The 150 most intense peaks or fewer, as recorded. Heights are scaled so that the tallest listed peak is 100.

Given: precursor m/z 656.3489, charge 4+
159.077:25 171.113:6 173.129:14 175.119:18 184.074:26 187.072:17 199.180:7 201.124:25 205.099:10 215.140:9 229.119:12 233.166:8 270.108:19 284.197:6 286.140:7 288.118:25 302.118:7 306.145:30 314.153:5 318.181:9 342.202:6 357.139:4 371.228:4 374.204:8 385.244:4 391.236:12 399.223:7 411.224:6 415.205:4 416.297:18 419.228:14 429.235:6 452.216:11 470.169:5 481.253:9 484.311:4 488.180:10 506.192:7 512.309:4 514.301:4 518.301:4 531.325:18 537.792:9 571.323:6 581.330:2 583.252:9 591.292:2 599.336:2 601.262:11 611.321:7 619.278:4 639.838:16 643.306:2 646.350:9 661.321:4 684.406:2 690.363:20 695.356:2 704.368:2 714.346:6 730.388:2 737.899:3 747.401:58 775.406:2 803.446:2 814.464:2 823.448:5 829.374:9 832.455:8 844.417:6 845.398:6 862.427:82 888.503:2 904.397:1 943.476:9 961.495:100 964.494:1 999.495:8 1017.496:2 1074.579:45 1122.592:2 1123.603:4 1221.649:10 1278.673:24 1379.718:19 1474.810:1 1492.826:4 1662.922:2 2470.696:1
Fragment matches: 175.119 [y1+] | 416.297 [y3+] | 531.325 [y4+] | 646.350 [y5+] | 747.401 [y6+] | 374.204 [y6++] | 862.427 [y7+] | 961.495 [y8+] | 481.253 [y8++] | 1074.579 [y9+] | 537.792 [y9++] | 1221.649 [y10+] | 1278.673 [y11+] | 639.838 [y11++] | 1379.718 [y12+] | 690.363 [y12++] | 803.446 [y14++] | 1662.922 [y15+] | 888.503 [y16++] | 187.072 [b2+] | 288.118 [b3+] | 506.192 [b5+] | 619.278 [b6+] | 1017.496 [b10+] | 514.301 [y4-NH3+] | 844.417 [y7-H2O+] | 845.398 [y7-NH3+] | 943.476 [y8-H2O+] | 737.899 [y13-H2O++] | 823.448 [y15-NH3++] | 270.108 [b3-H2O+] | 488.180 [b5-H2O+] | 601.262 [b6-H2O+] | 714.346 [b7-H2O+] | 829.374 [b8-H2O+] | 159.077 [a2+] | 171.113 [internal IG] | 173.129 [internal SI-CO] | 201.124 [internal SI] | 205.099 [internal GF] | 215.140 [internal LT] | 229.119 [internal LD] | 284.197 [internal IGL] | 286.140 [internal DIG] | 306.145 [internal TGF] | 318.181 [internal GFI] | 342.202 [internal ILD] | 385.244 [internal GLLT] | 399.223 [internal LDIG] | 419.228 [internal LTGF] | 429.235 [internal SILD]
Best hit: DATMSILDIGLLTGFIVDTDDLKR 99%
Molecular formula: C115H192N28O39S | Calculated mass: 2621.3622 Da | Mass error: +1.6 ppm | Intensity explained: 81% | Order not shown by the fragments: D1-A2, M4-S5, L7-D8, L22-K23

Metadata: The origin of the sample is Salmo salar. Atlantic salmon were fed a fishmeal control diet or diets with soybean meal and/or Candida utilis yeast to study distal intestine responses and plasma proteome changes. Plasma from four fish per diet (fishmeal, soybean meal, soybean meal plus 200 g/kg C. utilis, fishmeal plus 200 g/kg C. utilis) was sampled after 30 days of feeding and analysed by label-free proteomics. Sample conditions: material: blood plasma. Protein cleavage by trypsin. Mass spectrometer: Q Exactive.